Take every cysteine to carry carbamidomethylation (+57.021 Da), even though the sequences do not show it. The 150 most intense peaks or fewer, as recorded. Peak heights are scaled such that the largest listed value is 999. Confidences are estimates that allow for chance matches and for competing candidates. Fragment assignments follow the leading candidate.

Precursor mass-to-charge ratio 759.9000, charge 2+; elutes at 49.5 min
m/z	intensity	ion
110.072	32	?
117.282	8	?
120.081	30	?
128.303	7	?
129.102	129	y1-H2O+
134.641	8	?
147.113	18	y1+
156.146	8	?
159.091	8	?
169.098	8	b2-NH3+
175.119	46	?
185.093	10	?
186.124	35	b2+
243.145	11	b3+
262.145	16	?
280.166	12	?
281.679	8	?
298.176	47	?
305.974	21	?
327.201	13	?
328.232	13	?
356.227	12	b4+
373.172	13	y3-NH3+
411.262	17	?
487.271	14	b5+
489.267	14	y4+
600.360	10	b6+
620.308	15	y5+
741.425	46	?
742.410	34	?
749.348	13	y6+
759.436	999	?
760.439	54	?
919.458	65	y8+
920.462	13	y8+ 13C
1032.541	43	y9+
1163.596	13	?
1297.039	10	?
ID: GKGLMIGIEMVQDK
Probability correct: 0.90
Chemical formula: C65H115N17O20S2
Calculated mass: 1517.7946 Da
Precursor mass error: -6.0 ppm
Matched intensity: 22%
Taxon: Homo sapiens
Precursor neutral mass: 1517.785 Da
Order taken from the database: G1-K2, G7-I8, V11-D13

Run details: The sample was prepared from Homo sapiens. Digest: trypsin. Tandem mass spectra were obtained on Q Exactive HF.